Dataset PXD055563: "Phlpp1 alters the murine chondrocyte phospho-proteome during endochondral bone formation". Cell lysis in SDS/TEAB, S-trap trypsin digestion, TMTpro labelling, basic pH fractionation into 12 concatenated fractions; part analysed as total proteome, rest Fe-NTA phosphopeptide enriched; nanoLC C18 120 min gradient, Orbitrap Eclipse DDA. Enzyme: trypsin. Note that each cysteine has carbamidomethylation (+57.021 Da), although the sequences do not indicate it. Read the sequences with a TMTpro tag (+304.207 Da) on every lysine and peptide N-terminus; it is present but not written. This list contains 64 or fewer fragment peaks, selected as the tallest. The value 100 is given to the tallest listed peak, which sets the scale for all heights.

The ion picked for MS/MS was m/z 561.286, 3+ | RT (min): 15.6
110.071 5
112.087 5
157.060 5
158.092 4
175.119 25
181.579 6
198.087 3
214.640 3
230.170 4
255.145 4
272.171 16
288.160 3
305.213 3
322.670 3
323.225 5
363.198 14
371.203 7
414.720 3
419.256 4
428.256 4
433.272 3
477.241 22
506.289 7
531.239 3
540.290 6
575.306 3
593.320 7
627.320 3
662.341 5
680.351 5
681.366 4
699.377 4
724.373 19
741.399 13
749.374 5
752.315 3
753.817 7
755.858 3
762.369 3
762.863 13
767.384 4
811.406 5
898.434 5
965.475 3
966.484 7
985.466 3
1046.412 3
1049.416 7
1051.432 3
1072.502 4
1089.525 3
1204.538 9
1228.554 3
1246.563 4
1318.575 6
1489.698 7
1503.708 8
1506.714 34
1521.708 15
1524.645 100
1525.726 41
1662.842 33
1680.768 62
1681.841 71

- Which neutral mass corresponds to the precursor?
  Neutral mass: 1680.836 Da; formula: (m/z − 1.00728) × 3.

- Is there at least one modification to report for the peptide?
  No, none.

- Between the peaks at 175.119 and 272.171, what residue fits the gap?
  The observed gap, 97.052, agrees with the residue mass of proline (P), 97.053.

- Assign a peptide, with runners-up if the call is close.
  NSSSSSSPSERPR
Probability: 99%
Close rivals: nothing close

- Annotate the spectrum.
  112.087,Imm-R-17
158.092,y1-17
175.119,y1
214.640,y3^2
255.145,y2-17
272.171,y2
305.213,intact tag
371.203,y6^2
414.720,y7^2
419.256,b1
506.289,b2
540.290,y4-17
575.306,b3-18
593.320,b3
627.320,y5-17
662.341,b4-18
680.351,b4
724.373,y6-17
741.399,y6
749.374,b5-18
767.384,b5
811.406,y7-17
898.434,y8-17
985.466,y9-17
1072.502,y10-17
1089.525,y10
1246.563,y12-17
1681.841,precursor

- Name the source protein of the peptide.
  Echinoderm microtubule-associated protein-like 3 (Eml3, Q8VC03), residues 156 to 168.

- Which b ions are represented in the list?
  b1, b2, b3, b4 and b5.

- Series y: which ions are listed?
  y1, y2, y3, y6, y7 and y10.